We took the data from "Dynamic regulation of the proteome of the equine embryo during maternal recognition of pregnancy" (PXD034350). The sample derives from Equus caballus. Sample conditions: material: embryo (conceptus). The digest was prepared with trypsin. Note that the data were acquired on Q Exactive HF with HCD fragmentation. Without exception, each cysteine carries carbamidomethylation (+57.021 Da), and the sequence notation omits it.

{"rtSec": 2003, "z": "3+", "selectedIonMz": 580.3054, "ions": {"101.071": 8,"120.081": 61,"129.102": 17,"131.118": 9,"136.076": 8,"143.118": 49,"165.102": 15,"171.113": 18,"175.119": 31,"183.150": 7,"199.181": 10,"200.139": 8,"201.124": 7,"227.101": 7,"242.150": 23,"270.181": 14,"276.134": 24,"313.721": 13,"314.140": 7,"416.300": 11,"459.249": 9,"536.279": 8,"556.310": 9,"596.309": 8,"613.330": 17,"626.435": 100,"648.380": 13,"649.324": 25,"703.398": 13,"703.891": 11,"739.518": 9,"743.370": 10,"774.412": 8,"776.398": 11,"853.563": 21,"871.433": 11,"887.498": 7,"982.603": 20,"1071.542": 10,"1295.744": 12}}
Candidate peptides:
1. IQVTPESLQFHFHR (prob. 0.99)
Modifications: none
Monoisotopic mass: 1737.8951 Da
Precursor mass error: -0.4 ppm
Backbone bonds with an ion: 8 of 13
Observed mass: 1737.894 Da
Order taken from the database: I1-Q2, V3-T4, P5-E6, S7-L8, F12-H13
Fragment matches: {"Imm-Q": 101.07, "Imm-F": 120.08, "y1": 175.12, "b2": 242.15, "y3": 459.25, "y8^2+": 536.28, "y4": 596.31, "y10^2+": 649.32, "y5": 743.37, "y6": 871.43, "y8": 1071.54}
Likely also present: AVFQANQENIPILKR/3 at m/z 581.00, with b2 171.11, y3 416.30, y5 626.44, y6 739.52, y7 853.56, y8 982.60, y11 1295.74